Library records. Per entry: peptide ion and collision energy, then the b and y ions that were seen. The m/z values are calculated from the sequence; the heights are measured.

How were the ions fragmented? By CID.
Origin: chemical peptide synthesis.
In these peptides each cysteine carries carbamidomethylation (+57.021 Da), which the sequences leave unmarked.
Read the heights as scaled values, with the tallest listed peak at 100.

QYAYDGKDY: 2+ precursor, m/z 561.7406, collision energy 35
<peaks>
292.13[13] [b2]
297.11[13] [y2]
363.17[7] [b3]
416.18[13] [y7++]
482.22[80] [y4]
597.25[100] [y5]
760.31[47] [y6]
831.35[40] [y7]
</peaks>

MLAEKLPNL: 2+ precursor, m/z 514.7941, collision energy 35
<peaks>
245.13[31] [b2]
246.14[4] [y2]
316.17[9] [b3]
343.20[15] [y3]
343.70[2] [b6++]
392.73[5] [y7++]
445.21[6] [b4]
449.27[28] [y8++]
456.28[3] [y4]
573.31[3] [b5]
584.38[10] [y5]
686.39[15] [b6]
713.42[17] [y6]
783.44[2] [b7]
784.46[100] [y7]
897.54[10] [y8]
</peaks>

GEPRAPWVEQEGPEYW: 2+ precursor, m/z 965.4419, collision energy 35
<peaks>
284.12[1] [b3]
368.16[6] [y2]
440.23[5] [b4]
447.24[3] [b8++]
511.26[6] [b5]
511.76[2] [b9++]
575.79[3] [b10++]
594.26[8] [y4]
608.32[3] [b6]
651.28[12] [y5]
717.34[1] [b13++]
780.32[6] [y6]
781.87[10] [b14++]
794.39[11] [b7]
863.40[94] [b15++]
872.41[100] [y14++]
893.46[29] [b8]
908.38[11] [y7]
1022.51[18] [b9]
1037.42[11] [y8]
1136.49[6] [y9]
1150.56[17] [b10]
1279.61[30] [b11]
1336.63[14] [b12]
1419.62[10] [y11]
1490.66[5] [y12]
1562.72[9] [b14]
</peaks>

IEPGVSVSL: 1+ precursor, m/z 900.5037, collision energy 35
<peaks>
496.28[4] [b5]
583.31[2] [b6]
658.38[100] [y7]
682.38[16] [b7]
769.41[8] [b8]
787.42[2] [y8]
</peaks>

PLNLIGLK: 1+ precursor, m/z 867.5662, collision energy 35
<peaks>
317.22[16] [y3]
325.19[64] [b3]
430.30[35] [y4]
438.27[100] [b4]
543.39[18] [y5]
551.36[45] [b5]
608.38[43] [b6]
657.43[32] [y6]
721.46[55] [b7]
770.51[6] [y7]
</peaks>